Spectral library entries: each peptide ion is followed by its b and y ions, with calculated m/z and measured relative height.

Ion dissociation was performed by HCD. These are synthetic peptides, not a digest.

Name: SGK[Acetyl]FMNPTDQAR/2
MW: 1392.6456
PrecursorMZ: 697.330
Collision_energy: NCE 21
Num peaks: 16
175.119 80 y1
246.156 40 y2
315.166 679 b3
374.215 100 y3
462.235 270 b4
489.242 70 y4
590.289 40 y5
593.275 370 b5
625.303 280 y10²⁺
687.342 999 y6
707.318 400 b6
801.385 729 y7
905.419 30 b8
932.425 509 y8
1079.494 639 y9
1219.541 50 b11

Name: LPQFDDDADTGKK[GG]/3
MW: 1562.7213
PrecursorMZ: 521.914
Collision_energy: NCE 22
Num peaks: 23
211.144 80 b2
223.640 20 y3²⁺
261.156 70 y1
274.164 240 y4²⁺
331.677 250 y5²⁺
339.203 60 b3
367.196 70 y6²⁺
389.251 130 y2
424.709 30 y7²⁺
446.272 440 y3
486.271 80 b4
539.736 20 y9²⁺
547.320 559 y4
601.298 90 b5
613.270 60 y10²⁺
652.294 10 b12²⁺
662.347 649 y5
677.299 80 y11²⁺
716.325 300 b6
733.384 70 y6
831.352 999 b7
902.389 270 b8
1017.416 330 b9

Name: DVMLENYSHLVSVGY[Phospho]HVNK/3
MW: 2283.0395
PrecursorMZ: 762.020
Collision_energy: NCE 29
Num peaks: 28
147.113 40 y1
215.103 849 b2
261.156 150 y2
346.143 539 b3
360.224 60 y3
399.171 30 y6²⁺
448.705 30 y7²⁺
459.227 120 b4
492.221 80 y8²⁺
497.283 80 y4
588.270 40 b5
666.827 100 y11²⁺
710.343 160 y12²⁺
740.313 40 y5
791.874 100 y13²⁺
797.334 370 y6
848.896 440 y14²⁺
896.403 180 y7
913.417 719 y15²⁺
962.919 40 b16²⁺
969.959 999 y16²⁺
983.435 539 y8
1035.479 979 y17²⁺
1082.503 240 y9
1089.467 40 b9
1195.587 130 y10
1202.551 70 b10
1332.646 30 y11

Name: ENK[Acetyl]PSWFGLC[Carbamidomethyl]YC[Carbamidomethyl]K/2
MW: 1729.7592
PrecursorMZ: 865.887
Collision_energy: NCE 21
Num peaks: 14
147.113 30 y1
307.143 40 y2
414.198 370 b3
470.207 60 y3
630.237 150 y4
659.291 190 y10²⁺
744.344 340 y11²⁺
800.343 210 y6
931.431 30 b7
947.411 270 y7
1133.491 70 y8
1220.523 40 y9
1261.567 20 b10
1317.575 999 y10

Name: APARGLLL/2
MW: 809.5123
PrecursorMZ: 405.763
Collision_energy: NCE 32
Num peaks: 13
132.102 769 y1
169.097 120 b2
240.134 20 b3
245.186 240 y2
283.674 90 b6²⁺
370.245 290 y7²⁺
396.235 70 b4
453.257 140 b5
566.341 999 b6
571.393 80 y5
642.430 699 y6
679.425 559 b7
739.482 539 y7

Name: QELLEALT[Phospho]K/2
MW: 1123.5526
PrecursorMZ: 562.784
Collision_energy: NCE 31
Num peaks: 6
147.113 999 y1
258.108 330 b2
512.248 440 y4
641.291 300 y5
754.375 559 y6
867.459 460 y7

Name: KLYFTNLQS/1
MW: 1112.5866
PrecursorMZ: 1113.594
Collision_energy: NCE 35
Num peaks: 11
234.108 302 y2
242.186 270 b2
347.193 114 y3
405.250 759 b3
552.318 968 b4
562.283 114 y5
653.366 874 b5
709.352 52 y6
767.409 677 b6
880.493 999 b7
1008.551 448 b8

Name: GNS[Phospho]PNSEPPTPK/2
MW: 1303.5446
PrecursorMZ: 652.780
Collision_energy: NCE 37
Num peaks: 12
147.113 100 y1
172.072 90 b2
244.166 539 y2
339.070 50 b3
345.213 40 y3
442.266 70 y4
483.748 70 y9²⁺
539.319 999 y5
668.361 40 y6
755.393 250 y7
869.436 130 y8
966.489 150 y9

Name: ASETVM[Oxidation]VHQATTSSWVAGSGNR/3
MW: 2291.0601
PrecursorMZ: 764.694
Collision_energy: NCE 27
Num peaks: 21
159.076 84 b2
175.119 32 y1
346.183 84 y3
433.215 116 y4
490.237 610 y5
561.274 999 y6
586.274 21 b11²⁺
660.342 599 y7
734.339 32 b7
846.422 179 y8
866.404 32 b16²⁺
902.923 126 y17²⁺
933.454 137 y9
952.458 95 y18²⁺
1002.981 210 y19²⁺
1020.486 84 y10
1067.503 116 y20²⁺
1070.494 42 b10
1121.533 74 y11
1171.541 42 b11
1446.653 32 b14

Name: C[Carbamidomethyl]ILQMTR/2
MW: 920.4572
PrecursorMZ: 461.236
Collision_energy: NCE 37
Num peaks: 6
175.119 309 y1
274.122 191 b2
407.207 191 y3
535.266 397 y4
648.350 999 y5
761.434 103 y6

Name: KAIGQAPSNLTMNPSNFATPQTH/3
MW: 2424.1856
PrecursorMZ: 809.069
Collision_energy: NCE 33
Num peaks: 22
156.077 999 y1
200.139 70 b2
257.124 400 y2
313.223 80 b3
385.183 40 y3
482.236 899 y4
490.780 70 b10²⁺
498.303 70 b5
541.304 80 b11²⁺
550.262 100 y10²⁺
569.341 290 b6
583.283 250 y5
654.321 150 y6
801.389 120 y7
867.468 250 b9
915.432 110 y8
980.552 110 b10
1002.464 40 y9
1081.600 90 b11
1099.517 160 y10
1213.560 60 y11
1326.683 60 b13